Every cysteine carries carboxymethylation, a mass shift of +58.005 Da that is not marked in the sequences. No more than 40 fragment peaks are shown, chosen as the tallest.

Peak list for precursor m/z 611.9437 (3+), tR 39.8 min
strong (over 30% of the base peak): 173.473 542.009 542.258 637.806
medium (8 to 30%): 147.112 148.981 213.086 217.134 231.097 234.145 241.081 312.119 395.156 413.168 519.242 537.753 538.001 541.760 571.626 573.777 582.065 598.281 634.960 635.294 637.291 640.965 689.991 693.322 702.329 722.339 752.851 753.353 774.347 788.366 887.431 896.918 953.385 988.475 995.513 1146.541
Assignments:
* 147.112 = y1 +K
* 234.145 = y2 +S
* 637.291 = y5 +CEL
* 774.347 = y6 +H
* 887.431 = y7 +L
* 988.475 = y8 +T
* 1146.541 = y10 +SA
* 573.777 = y10 2+
* 637.806 = y12 2+ +GA
* 702.329 = y13 2+ +E
* 752.851 = y14 2+ +T
* 788.366 = y15 2+ +A
* 693.322 = y13-H2O 2+
* 241.081 = b2-H2O
* 312.119 = b3-H2O
* 413.168 = b4-H2O
* 231.097 = a2
* 753.353 = y14 2+ isotope
Peptide candidates:
1. EEATEGASATLHCELSK (0.99)
Monoisotopic mass: 1832.8098 Da
Explained intensity: 41%
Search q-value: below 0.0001

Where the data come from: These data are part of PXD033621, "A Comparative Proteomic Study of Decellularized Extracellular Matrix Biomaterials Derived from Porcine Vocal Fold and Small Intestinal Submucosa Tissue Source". Origin (species): Sus scrofa. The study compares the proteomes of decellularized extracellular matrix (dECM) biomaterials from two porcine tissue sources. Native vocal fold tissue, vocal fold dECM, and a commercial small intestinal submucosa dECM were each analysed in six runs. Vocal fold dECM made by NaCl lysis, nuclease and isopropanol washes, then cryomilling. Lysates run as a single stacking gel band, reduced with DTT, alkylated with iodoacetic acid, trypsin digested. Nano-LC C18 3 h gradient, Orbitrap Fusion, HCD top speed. The sample: material: vocal fold; treatment: native (not decellularized). Digest: trypsin. Recorded on Orbitrap Fusion.